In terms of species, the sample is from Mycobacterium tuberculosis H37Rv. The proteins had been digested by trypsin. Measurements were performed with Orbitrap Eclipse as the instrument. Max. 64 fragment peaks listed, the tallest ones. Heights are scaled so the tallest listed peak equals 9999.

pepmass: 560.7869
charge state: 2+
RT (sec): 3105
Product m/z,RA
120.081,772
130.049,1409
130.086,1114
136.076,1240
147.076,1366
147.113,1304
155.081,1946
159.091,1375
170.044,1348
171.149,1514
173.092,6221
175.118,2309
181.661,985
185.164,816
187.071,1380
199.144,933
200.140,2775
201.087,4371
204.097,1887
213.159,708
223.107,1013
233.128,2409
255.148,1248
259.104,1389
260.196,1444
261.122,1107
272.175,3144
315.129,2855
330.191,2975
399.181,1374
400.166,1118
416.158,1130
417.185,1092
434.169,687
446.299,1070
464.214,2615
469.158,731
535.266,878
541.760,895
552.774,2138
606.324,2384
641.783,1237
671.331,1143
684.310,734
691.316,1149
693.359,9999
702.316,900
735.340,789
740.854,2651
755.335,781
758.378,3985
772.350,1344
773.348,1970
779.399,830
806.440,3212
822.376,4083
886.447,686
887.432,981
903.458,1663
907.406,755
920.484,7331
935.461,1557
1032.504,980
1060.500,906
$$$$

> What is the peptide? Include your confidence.
#1 AENLSC[Carbamidomethyl]SVIK, confident

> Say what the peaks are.
y1-NH3 (130.09), y1 (147.11), a2 (173.09), b2 (201.09), y2 (260.20), b3 (315.13), internal SC[Carbamidomethyl]SV (434.17), y4 (446.30), y5 (606.32), y6 (693.36), y7 (806.44), y8-NH3 (903.46), y8 (920.48), y9-NH3 (1032.50)
Looks chimeric with: WLSAEAM[Oxidation]AAR [z=2] - y1 (175.12), y5 (535.27), y7 (735.34), y8 (822.38), y9 (935.46)